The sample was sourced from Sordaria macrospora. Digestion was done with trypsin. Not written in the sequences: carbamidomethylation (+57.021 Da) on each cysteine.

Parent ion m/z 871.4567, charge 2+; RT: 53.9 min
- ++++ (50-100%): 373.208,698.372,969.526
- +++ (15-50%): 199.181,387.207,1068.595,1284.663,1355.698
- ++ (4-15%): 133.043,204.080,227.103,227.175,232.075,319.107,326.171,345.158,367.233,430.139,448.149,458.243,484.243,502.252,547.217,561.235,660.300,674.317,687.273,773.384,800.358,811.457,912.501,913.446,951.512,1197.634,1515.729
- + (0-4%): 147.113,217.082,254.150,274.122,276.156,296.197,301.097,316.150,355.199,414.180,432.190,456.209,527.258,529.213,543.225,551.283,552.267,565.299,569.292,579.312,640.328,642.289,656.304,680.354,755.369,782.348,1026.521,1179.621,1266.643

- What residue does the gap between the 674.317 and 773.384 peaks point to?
  Observed 99.067, residue mass 99.068, matched to valine (V).

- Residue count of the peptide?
  Its length is 16 residues.

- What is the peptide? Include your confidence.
  #1 IICASEVGTIPVEPEK (firm)

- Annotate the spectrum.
  y1 = 147.11; y2 = 276.16; y3 = 373.21; y4 = 502.25; y6 = 698.37; y7 = 811.46; y8 = 912.50; y9 = 969.53; y10 = 1068.60; y11 = 1197.63; y12 = 1284.66; y13 = 1355.70; y14 = 1515.73; b2 = 227.18; b3 = 387.21; b4 = 458.24; b6 = 674.32; b7 = 773.38; y3-H2O = 355.20; y4-H2O = 484.24; y6-H2O = 680.35; y9-H2O = 951.51; y11-H2O = 1179.62; b5-H2O = 527.26; b6-H2O = 656.30; b7-H2O = 755.37; b9-H2O = 913.45; b10-H2O = 1026.52; a2 = 199.18; int(CA-CO) = 204.08; int(SE) = 217.08; int(EP) = 227.10; int(CA) = 232.08; int(IC) = 274.12; int(CAS-H2O) = 301.10; int(SEV) = 316.15; int(CAS) = 319.11; int(PVE) = 326.17; int(ICA) = 345.16; int(ICAS) = 432.19; int(CASE) = 448.15; int(PVEPE) = 552.27; Imm-C(cam) = 133.04

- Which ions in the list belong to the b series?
  b2, b3, b4, b6 and b7.

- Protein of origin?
  Glutamate synthase [NADH] (SMACR_02431, A0A8S8ZNE8), residues 430 to 445.